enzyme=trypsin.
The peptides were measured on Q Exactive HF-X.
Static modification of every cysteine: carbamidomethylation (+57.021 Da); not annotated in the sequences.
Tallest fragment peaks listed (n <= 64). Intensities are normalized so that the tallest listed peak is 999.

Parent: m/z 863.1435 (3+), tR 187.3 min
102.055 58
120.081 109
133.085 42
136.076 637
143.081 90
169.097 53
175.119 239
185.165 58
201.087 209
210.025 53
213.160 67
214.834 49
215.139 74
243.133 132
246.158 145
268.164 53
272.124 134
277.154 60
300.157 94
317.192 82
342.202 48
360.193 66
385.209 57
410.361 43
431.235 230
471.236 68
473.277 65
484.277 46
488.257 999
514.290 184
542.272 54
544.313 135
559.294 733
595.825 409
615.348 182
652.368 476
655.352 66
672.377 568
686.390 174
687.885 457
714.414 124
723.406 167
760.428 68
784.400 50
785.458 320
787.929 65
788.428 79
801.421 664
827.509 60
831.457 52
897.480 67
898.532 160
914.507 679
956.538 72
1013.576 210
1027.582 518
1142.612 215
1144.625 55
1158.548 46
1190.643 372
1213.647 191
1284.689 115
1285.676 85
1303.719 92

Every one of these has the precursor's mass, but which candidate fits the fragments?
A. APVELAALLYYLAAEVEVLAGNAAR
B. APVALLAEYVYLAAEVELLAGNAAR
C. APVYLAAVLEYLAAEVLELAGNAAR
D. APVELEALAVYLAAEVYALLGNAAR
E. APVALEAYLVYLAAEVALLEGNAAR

C, peptide APVYLAAVLEYLAAEVLELAGNAAR. Matched ions (b and y): 10 for A, 18 for B, 23 for C, 9 for D and 16 for E.

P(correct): 98%
Peak assignments: [(102.055, "imm E"), (136.076, "imm Y"), (143.081, "int AA"), (169.097, "b2"), (175.119, "y1"), (185.165, "int VL-CO"), (201.087, "int AE"), (213.160, "int VL"), (215.139, "int LE-CO"), (243.133, "int LE"), (246.158, "y2"), (268.164, "b3"), (272.124, "int AAE"), (277.154, "int YL"), (300.157, "int AEV"), (317.192, "y3"), (342.202, "int VLE"), (360.193, "int PVY"), (385.209, "int LAAE"), (431.235, "b4"), (471.236, "y5-NH3"), (473.277, "int PVYL"), (488.257, "y5"), (542.272, "y6-NH3"), (544.313, "b5"), (559.294, "y6"), (615.348, "b6"), (655.352, "y7-NH3"), (672.377, "y7"), (686.390, "b7"), (784.400, "y8-NH3"), (785.458, "b8"), (801.421, "y8"), (897.480, "y9-NH3"), (898.532, "b9"), (914.507, "y9"), (1013.576, "y10"), (1027.582, "b10"), (1142.612, "y11"), (1190.643, "b11"), (1213.647, "y12"), (1284.689, "y13"), (1303.719, "b12")]